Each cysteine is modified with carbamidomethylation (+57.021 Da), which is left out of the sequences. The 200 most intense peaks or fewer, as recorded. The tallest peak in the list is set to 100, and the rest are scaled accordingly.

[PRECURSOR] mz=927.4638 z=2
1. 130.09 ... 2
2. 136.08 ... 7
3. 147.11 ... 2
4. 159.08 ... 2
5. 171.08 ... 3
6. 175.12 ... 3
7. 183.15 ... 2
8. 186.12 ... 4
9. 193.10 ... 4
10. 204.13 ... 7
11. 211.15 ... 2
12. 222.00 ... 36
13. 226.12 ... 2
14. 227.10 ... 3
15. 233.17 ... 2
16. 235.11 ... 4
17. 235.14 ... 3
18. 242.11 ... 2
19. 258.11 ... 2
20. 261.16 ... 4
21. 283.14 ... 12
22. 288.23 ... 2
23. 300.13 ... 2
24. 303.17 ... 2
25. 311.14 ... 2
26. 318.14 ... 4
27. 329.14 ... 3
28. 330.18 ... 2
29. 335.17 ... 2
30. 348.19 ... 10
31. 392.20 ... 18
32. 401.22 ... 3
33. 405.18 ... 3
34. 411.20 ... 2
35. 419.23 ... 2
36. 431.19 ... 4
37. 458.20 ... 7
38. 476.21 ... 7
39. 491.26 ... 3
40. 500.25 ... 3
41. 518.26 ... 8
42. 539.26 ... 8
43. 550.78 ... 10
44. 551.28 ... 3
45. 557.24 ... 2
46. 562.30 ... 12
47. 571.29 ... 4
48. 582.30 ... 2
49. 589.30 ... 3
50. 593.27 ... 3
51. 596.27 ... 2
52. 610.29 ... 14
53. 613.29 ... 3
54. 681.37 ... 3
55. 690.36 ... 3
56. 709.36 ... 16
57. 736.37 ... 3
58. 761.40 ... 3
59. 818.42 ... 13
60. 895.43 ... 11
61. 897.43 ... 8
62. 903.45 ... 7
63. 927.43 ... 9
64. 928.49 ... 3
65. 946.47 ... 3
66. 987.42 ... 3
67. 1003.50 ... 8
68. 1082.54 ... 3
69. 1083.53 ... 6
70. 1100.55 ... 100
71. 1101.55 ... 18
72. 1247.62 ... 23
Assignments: 1100.55 is y12, 1247.62 is y13, 1101.55 is y12 M+1, 392.20 is y4, 818.42 is y9, 283.14 is internal-PGQ, 562.30 is y6, 348.19 is internal-SFL, 550.78 is y12++, 539.26 is internal-PGQGAQ, 1003.50 is y11, 204.13 is y2, 476.21 is b5-H2O, 1083.53 is y12-NH3, 186.12 is y2-H2O, 318.14 is y3-NH3, 235.11 is internal-SF, 261.16 is internal-FL, 589.30 is b6-H2O, 551.28 is y12++ M+1, 690.36 is y7, 491.26 is y5, 761.40 is y8, 946.47 is y10, 329.14 is b4-H2O, 736.37 is b7-H2O, 147.11 is y1, 411.20 is internal-PGQGA, 130.09 is y1-NH3, 233.17 is internal-FL-CO, 330.18 is internal-SFL-H2O, 159.08 is b2, 242.11 is b3-H2O, 335.17 is y3
Call: ASTSFLFPGQGAQAVGMGK
ID confidence: very high
Other possibilities: none in contention
Chemical formula: C82H128N22O25S; Bonds covered: 14 of 18; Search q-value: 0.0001; Taxon: Cajanus cajan; Neutral mass: 1852.913 Da; Order not fixed by the main ion series: A1-S2, T3-L6

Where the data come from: The sample was sourced from Cajanus cajan. The sample: material: leaf. Digestion enzyme: trypsin. For these measurements the instrument was Q Exactive HF.